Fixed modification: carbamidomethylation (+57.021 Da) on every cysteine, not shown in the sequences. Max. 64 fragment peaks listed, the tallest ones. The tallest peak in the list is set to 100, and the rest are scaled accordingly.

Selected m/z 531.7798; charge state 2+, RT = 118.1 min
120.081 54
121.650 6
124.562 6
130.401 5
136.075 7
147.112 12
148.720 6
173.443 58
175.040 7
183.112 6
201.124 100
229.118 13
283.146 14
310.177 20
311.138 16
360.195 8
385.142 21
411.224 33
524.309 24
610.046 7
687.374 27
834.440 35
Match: DLFYITYK - 0.99
Mods: none; Formula: C53H75N9O14; Precursor error: +1.6 ppm; Intensity explained: 73%; Bonds covered: 6 of 7; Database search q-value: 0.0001; Neutral mass: 1061.545 Da; Residues the ladder does not order: D1-L2
Fragment matches: 120.081 is Imm-F; 136.075 is Imm-Y; 147.112 is y1; 201.124 is a2; 229.118 is b2; 283.146 is int. FY-CO; 310.177 is y2; 311.138 is int. FY; 411.224 is y3; 524.309 is y4; 687.374 is y5; 834.440 is y6

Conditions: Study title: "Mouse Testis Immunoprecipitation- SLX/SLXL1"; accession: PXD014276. The sample derives from Mus musculus. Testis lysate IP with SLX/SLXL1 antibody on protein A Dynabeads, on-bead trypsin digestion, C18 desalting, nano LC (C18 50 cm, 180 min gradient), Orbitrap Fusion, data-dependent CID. Experimental condition: material: testis lysate; treatment: SLX/SLXL1 antibody immunoprecipitation. Digestion of the proteins employed trypsin. The fragments were produced by HCD.